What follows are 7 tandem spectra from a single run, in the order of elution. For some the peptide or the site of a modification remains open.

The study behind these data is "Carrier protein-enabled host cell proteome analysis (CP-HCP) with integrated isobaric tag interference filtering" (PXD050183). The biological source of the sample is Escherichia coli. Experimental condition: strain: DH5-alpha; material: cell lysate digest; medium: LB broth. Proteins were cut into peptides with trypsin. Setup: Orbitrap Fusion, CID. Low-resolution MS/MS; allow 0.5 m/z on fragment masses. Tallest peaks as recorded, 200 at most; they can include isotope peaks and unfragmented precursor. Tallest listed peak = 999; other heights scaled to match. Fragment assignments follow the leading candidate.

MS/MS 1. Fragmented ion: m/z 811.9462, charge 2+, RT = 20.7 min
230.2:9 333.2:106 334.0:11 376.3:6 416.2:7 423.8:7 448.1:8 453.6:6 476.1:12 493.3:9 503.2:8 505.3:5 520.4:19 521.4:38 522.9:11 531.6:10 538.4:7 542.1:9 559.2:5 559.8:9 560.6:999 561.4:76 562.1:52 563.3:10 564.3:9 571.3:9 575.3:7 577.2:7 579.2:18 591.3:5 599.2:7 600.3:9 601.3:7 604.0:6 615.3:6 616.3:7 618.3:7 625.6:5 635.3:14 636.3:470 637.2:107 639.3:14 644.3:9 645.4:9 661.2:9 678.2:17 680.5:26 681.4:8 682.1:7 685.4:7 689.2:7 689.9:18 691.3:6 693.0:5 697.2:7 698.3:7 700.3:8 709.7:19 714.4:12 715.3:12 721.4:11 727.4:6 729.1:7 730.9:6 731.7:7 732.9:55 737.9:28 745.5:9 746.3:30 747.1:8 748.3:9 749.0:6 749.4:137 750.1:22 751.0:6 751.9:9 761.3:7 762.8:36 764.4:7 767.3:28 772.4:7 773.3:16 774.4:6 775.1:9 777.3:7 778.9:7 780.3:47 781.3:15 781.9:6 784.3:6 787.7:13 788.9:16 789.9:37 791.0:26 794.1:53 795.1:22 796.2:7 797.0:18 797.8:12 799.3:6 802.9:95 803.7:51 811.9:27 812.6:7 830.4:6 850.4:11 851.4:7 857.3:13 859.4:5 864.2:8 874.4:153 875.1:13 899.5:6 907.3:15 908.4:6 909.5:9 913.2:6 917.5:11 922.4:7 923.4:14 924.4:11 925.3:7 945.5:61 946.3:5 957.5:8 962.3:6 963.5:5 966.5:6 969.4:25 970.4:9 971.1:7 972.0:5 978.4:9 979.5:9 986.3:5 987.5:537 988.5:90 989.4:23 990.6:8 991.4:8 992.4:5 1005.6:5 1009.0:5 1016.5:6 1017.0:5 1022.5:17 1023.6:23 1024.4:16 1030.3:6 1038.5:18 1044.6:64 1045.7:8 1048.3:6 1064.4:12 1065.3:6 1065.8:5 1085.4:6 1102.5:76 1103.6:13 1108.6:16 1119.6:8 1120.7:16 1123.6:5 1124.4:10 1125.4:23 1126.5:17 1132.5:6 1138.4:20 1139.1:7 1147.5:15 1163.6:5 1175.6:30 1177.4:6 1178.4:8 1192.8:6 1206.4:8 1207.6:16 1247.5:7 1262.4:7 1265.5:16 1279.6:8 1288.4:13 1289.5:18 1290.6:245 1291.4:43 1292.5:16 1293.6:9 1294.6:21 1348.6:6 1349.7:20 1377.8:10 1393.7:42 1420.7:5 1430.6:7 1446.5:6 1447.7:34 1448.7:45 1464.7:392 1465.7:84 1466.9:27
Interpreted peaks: y3 (333.2); y8 (874.4); y9 (987.5); y10 (1102.5); b2 (521.4); b3 (636.3); b4 (749.4); b6 (945.5); b7 (1044.6); b8 (1175.6); b9 (1290.6); b11 (1448.7); y5-NH3 (562.1); y9-H2O (969.4); prec-H2O^2+ (802.9); y5-NH3 13C (563.3); b3 13C (637.2); b6 13C (946.3); y9-H2O 13C (970.4); y9 13C (988.5); b7 13C (1045.7); y10 13C (1103.6); b9 13C (1291.4)
Ranked matches:
#1 K[+229.1629]YDIPVVMDSAR | 98%
Error: +4.8 ppm; Share of listed intensity explained: 40%; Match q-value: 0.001; Taxon: Escherichia coli; Order not fixed by the main ion series: K1-Y2, P5-V6, S10-A11

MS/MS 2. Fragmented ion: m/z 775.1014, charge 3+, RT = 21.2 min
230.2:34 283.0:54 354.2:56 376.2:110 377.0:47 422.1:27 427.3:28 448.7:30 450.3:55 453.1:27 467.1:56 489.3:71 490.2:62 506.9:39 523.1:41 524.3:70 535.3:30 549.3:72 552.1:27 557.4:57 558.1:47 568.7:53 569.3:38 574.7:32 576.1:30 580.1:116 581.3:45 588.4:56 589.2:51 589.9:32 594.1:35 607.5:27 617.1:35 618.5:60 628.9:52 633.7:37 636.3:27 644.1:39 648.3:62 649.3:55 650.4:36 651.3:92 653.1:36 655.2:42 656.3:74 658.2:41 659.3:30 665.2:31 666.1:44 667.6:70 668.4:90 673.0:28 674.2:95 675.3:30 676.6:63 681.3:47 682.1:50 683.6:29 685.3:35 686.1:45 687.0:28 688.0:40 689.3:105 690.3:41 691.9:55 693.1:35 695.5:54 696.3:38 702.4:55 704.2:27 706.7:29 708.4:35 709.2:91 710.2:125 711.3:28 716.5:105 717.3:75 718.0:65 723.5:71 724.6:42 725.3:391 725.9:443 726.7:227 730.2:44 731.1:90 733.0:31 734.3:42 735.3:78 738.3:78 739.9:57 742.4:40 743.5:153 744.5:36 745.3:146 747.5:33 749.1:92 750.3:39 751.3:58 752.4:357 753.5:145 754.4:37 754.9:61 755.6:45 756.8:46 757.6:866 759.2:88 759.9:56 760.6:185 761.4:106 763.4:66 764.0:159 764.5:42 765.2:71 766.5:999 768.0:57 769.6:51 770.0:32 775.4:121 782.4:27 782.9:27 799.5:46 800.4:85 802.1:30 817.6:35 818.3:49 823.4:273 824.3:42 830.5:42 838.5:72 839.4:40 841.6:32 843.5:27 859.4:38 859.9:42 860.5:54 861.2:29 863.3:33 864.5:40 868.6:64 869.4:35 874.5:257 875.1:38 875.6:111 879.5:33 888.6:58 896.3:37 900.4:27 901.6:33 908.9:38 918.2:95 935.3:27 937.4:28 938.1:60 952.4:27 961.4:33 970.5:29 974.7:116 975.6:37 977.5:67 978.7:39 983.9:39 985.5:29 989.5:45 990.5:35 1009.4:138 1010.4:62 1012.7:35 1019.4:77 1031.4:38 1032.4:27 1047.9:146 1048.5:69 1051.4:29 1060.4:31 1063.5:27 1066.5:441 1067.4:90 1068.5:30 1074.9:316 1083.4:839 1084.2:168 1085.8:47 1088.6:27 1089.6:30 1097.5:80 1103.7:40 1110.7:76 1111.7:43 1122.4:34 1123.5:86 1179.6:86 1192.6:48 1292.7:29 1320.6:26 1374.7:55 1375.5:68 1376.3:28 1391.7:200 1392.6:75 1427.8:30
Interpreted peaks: y1 (376.2); y3 (588.4); y4 (689.3); y5 (760.6); y6 (874.5); y8 (1110.7); y10^2+ (674.2); y11^2+ (731.1); b2 (450.3); b7 (977.5); b11^2+ (725.3); b15^2+ (918.2); b16^2+ (974.7); y5-NH3 (743.5); b11-H2O^2+ (716.5); y4 13C (690.3); y5-NH3 13C (744.5); b7 13C (978.7); y8 13C (1111.7)
Ranked matches:
#1 [+229.1629]-GYVVTNNHVVDNATVIK[+229.1629] and a sodium ion in place of a proton (+21.982 Da), position not fixed by the fragments | 90%
Taxon: Escherichia coli

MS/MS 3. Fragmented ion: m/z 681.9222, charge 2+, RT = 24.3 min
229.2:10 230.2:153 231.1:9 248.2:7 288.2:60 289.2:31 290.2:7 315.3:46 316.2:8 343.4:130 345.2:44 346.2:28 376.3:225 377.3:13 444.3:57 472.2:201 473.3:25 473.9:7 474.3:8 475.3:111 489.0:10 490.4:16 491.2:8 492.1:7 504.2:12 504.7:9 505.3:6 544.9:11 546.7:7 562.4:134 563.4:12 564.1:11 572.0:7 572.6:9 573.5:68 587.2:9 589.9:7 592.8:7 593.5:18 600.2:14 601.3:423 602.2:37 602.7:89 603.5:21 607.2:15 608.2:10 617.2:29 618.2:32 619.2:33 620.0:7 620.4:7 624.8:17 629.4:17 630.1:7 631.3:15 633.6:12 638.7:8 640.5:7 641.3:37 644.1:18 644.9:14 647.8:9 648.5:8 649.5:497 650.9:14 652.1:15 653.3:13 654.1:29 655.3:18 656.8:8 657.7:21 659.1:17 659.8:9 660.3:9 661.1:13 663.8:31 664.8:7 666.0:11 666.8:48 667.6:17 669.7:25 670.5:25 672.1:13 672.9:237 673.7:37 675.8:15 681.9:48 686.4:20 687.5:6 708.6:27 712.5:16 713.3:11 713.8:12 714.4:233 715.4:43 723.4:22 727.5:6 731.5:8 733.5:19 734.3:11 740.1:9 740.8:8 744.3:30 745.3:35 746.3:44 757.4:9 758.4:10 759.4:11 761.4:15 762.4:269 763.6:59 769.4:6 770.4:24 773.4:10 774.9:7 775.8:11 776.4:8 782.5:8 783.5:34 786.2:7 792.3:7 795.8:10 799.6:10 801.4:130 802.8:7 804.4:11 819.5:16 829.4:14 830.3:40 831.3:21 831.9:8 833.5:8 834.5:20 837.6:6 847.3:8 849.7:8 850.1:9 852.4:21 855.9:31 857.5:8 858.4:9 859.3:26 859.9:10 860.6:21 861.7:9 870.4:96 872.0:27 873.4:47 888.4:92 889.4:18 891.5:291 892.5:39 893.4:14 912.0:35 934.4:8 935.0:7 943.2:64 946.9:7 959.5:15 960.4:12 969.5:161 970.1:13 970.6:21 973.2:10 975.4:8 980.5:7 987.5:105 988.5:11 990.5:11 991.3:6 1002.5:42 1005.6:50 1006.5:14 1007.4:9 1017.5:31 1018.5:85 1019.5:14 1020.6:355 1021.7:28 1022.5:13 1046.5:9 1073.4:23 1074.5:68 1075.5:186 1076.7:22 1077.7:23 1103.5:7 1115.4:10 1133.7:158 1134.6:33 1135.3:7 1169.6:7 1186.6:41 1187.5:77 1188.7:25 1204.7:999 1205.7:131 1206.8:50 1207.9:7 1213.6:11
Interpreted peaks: y1 (376.3); y2 (475.3); y3 (562.4); y4 (649.5); y5 (762.4); y6 (891.5); y7 (1020.6); b1 (343.4); b2 (472.2); b3 (601.3); b4 (714.4); b5 (801.4); b6 (888.4); b7 (987.5); y6-H2O (873.4); y7-H2O (1002.5); b6-H2O (870.4); b7-H2O (969.5); a1 (315.3); a2 (444.3); prec-H2O^2+ (672.9); y1 13C (377.3); b2 13C (473.3); y3 13C (563.4); b3 13C (602.2); b4 13C (715.4); y5 13C (763.6); b6 13C (889.4); y6 13C (892.5); b7 13C (988.5); y7 13C (1021.7)
Ranked matches:
#1 [+229.1629]-LEEISSVK[+229.1629] | 99%
Error: +9.3 ppm; Share of listed intensity explained: 47%; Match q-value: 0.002; Taxon: Escherichia coli; Order not fixed by the main ion series: none

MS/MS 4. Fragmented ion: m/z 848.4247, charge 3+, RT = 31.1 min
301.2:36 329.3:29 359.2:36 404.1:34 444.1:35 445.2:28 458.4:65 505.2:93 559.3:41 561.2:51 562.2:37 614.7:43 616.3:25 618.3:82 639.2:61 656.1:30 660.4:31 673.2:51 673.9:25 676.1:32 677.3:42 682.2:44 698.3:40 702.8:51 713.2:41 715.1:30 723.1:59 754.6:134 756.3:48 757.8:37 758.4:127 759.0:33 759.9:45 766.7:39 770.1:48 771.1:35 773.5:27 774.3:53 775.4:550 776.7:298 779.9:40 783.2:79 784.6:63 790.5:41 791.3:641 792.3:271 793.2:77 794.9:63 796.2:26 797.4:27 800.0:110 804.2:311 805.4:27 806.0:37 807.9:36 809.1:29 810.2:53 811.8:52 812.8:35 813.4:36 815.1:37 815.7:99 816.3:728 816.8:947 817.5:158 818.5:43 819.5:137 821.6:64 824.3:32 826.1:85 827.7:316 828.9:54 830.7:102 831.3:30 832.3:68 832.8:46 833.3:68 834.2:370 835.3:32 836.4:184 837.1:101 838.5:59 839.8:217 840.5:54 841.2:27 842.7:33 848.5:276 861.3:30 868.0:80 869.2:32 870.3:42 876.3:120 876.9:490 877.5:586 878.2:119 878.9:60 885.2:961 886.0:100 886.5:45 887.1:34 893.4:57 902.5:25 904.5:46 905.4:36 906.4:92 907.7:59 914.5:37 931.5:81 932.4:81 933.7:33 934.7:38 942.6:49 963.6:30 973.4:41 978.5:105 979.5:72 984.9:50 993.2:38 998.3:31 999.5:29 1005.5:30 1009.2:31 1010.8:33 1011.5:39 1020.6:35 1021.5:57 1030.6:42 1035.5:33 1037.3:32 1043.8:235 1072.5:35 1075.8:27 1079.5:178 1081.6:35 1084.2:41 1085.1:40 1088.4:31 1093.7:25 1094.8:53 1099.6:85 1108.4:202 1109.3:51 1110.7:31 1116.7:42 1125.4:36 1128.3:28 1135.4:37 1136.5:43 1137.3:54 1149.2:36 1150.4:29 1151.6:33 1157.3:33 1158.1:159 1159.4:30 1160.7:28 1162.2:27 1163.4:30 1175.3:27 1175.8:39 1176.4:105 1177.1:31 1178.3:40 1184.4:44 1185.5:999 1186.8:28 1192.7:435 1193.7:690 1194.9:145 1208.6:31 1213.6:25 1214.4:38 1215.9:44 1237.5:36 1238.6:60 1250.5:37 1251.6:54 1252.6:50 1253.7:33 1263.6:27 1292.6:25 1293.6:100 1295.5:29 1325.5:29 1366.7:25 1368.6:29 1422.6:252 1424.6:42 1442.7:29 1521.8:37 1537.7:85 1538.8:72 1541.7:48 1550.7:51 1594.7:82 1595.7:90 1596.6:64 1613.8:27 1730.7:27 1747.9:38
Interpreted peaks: nothing assigned
Ranked matches: no peptide assigned

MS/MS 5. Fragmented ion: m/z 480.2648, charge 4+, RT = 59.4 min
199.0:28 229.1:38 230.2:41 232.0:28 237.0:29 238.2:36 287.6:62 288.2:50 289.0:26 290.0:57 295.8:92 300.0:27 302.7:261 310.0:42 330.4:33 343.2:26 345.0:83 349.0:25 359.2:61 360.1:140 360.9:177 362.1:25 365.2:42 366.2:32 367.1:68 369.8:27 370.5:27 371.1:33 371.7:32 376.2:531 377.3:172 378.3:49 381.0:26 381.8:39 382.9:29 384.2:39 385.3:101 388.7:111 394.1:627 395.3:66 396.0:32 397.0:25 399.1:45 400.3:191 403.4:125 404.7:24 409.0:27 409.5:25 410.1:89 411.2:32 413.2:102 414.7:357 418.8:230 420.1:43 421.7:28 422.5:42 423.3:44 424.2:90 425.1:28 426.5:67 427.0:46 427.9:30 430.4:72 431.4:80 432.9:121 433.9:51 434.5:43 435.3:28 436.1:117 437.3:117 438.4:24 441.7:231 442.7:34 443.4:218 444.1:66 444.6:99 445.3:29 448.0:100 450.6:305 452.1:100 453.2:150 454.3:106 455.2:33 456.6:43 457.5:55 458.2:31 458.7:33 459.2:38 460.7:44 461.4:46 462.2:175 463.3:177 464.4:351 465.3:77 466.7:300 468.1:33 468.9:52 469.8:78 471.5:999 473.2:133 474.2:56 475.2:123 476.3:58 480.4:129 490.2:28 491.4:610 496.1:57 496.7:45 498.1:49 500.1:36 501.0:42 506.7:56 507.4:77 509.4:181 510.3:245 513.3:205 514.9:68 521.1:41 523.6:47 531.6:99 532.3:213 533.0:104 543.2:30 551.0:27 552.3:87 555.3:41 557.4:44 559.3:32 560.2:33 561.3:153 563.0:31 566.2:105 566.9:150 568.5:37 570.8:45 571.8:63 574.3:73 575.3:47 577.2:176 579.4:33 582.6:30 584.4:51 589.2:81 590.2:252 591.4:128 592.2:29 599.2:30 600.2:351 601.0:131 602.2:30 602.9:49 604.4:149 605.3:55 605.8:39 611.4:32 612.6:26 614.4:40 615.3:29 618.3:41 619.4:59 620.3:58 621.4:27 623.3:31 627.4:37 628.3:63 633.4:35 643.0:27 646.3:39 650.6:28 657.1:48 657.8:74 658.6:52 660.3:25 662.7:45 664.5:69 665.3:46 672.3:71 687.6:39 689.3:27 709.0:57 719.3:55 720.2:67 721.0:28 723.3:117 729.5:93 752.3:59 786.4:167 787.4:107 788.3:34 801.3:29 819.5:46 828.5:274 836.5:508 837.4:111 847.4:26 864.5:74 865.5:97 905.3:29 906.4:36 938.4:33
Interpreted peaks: y3 (403.4); y5 (618.3); y6 (689.3); y7 (786.4); y7^2+ (394.1); y8^2+ (450.6); y11^2+ (600.2); b3 (443.4); b4 (590.2); b5 (719.3); b9^2+ (566.2); y4-H2O (513.3); y7 13C (787.4)
Ranked matches:
#1 [+229.1629]-AAAFEGELIPASQIDR as its M+1 isotope | 85%
#2 [+229.1629]-AAAFEGELIPASQ[+0.9840]IDR | 15%
Share of listed intensity explained: 14%; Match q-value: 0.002; Taxon: Escherichia coli; Order not fixed by the main ion series: A1-A3, G6-L8, S12-Q13, I14-R16

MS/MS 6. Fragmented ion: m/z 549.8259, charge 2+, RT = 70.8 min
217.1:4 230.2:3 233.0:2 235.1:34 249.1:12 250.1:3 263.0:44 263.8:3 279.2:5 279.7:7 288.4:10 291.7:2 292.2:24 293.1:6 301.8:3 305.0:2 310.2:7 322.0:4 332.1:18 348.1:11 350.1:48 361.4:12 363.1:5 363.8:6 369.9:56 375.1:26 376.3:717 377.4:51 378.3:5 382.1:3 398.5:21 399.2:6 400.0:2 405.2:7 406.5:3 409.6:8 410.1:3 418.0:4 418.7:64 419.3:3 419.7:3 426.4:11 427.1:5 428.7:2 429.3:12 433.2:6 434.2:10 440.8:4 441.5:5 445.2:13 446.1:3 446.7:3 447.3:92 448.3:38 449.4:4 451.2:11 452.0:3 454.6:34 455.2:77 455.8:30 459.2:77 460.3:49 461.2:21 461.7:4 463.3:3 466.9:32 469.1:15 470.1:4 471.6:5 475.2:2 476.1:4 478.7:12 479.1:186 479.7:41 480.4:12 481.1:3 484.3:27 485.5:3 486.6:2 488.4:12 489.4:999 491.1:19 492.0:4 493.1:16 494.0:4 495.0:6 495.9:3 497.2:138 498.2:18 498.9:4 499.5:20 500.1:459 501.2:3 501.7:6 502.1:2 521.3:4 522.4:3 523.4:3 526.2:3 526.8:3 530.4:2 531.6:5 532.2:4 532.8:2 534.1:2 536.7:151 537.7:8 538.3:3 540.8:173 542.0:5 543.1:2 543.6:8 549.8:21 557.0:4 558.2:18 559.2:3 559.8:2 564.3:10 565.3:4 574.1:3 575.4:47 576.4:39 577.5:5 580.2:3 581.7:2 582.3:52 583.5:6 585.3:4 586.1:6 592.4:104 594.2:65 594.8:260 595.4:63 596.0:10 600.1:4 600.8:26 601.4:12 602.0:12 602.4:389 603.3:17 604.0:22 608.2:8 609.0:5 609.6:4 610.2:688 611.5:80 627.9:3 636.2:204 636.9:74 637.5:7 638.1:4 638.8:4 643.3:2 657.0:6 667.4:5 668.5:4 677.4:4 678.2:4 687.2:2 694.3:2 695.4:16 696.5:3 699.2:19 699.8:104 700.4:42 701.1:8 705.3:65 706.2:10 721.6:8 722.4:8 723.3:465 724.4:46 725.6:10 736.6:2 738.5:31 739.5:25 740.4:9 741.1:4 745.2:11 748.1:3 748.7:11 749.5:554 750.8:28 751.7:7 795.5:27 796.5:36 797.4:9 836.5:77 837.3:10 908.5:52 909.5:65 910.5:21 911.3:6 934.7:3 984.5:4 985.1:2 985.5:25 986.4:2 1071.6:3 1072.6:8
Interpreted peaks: y1 (376.3); y2 (489.4); y3 (602.4); y4 (749.5); y5 (836.5); y5^2+ (418.7); b2 (263.0); b3 (350.1); b4 (497.2); b5 (610.2); b6 (723.3); b4-H2O (479.1); b5-H2O (592.4); b6-H2O (705.3); a2 (235.1); a5 (582.3); prec-H2O^2+ (540.8); y1 13C (377.4); b4 13C (498.2); y3 13C (603.3); b6-H2O 13C (706.2); b6 13C (724.4); y5 13C (837.3)
Ranked matches:
#1 DFSFIIK[+229.1629] | 98%
Error: +4.4 ppm; Share of listed intensity explained: 59%; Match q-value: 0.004; Taxon: Escherichia coli; Order not fixed by the main ion series: D1-F2

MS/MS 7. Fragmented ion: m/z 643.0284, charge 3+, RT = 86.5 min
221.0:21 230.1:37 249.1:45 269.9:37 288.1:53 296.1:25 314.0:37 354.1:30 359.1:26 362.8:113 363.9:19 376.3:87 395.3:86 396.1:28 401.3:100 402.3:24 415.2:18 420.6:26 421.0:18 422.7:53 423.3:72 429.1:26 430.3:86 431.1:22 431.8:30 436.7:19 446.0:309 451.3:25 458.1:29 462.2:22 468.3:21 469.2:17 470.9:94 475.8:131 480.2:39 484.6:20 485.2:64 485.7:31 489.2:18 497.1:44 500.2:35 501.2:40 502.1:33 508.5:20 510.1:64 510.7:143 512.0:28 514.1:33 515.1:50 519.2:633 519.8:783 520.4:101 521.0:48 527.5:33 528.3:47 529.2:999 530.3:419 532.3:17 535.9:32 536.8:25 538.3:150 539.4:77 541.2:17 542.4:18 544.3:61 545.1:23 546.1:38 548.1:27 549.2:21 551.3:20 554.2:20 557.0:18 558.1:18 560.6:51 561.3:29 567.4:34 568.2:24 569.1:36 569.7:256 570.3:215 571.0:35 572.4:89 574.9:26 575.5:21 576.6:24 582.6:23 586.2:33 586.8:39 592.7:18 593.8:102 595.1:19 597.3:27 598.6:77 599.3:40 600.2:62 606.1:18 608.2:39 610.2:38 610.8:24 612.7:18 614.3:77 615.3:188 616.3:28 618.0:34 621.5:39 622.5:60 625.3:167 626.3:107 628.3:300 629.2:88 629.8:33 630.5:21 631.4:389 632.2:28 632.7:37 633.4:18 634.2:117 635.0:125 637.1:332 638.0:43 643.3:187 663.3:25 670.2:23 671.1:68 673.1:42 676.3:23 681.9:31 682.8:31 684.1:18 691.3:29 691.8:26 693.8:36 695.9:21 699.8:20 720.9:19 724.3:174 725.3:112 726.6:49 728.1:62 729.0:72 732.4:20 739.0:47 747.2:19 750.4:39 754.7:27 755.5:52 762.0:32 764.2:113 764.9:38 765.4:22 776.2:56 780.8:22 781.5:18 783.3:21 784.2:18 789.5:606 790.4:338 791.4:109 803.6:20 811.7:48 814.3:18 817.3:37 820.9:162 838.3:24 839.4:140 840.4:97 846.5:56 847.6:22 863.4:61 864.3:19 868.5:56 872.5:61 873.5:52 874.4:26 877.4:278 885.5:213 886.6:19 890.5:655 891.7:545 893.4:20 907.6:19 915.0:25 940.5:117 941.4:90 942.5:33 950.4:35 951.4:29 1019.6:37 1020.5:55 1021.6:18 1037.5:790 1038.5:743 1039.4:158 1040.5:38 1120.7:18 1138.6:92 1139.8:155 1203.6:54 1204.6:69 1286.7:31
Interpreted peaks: y2 (288.1); y3 (401.3); y4 (538.3); y5 (724.3); y5^2+ (362.8); y6 (839.4); y7 (940.5); y7^2+ (470.9); y8 (1037.5); y8^2+ (519.8); y9 (1138.6); y9^2+ (569.7); b1 (359.1); b2 (430.3); b3 (529.2); b5 (789.5); b5^2+ (395.3); b6 (890.5); b9 (1203.6); b11^2+ (764.2); b12^2+ (820.9); b13^2+ (877.4); y8-NH3^2+ or y8-H2O^2+ (510.7); prec-H2O^3+ (637.1); b2 13C (431.1); b3 13C (530.3); b5 13C (790.4); y6 13C (840.4); y7 13C (941.4)
Ranked matches:
#1 [+229.1629]-EAVIFTPTDWHLLR | 99%
Error: +3.5 ppm; Share of listed intensity explained: 42%; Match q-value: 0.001; Taxon: Escherichia coli; Order not fixed by the main ion series: I4-F5